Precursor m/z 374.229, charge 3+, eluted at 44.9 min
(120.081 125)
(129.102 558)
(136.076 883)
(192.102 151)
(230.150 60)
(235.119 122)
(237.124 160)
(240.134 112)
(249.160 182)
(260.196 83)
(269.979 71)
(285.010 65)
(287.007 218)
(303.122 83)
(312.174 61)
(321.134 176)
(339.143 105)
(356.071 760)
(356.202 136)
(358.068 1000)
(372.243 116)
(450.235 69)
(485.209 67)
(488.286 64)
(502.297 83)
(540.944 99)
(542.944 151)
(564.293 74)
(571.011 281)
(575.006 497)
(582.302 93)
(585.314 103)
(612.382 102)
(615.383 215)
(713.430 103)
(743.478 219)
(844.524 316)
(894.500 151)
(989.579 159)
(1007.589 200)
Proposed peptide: IYTKLNQKI
Conf.: 0.99
PTMs: none | Formula: C52H89N13O14 | Share of listed intensity explained: 30% | Backbone bonds with an ion: 7 of 8 | Protein match: Exocyst complex component 6 (EXOC6, Q8TAG9) | Protein's organism: Homo sapiens
Identified fragments:
260.20 y2 +KI
502.30 y4 +NQ
615.38 y5 +L
743.48 y6 +K
372.24 y6²⁺
844.52 y7 +T
1007.59 y8 +Y
989.58 b8
488.29 b4-H2O
249.16 a2
136.08 Y immonium

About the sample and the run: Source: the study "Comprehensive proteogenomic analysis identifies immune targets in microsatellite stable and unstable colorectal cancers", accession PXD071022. The biological material was derived from Homo sapiens. Sample details: material: primary tumor tissue (colon); clinical group: mucinous adenocarcinoma; extract: HLA class I peptides (W6/32 immunoprecipitation). The peptides were measured without protease digestion. MS used: Orbitrap Ascend.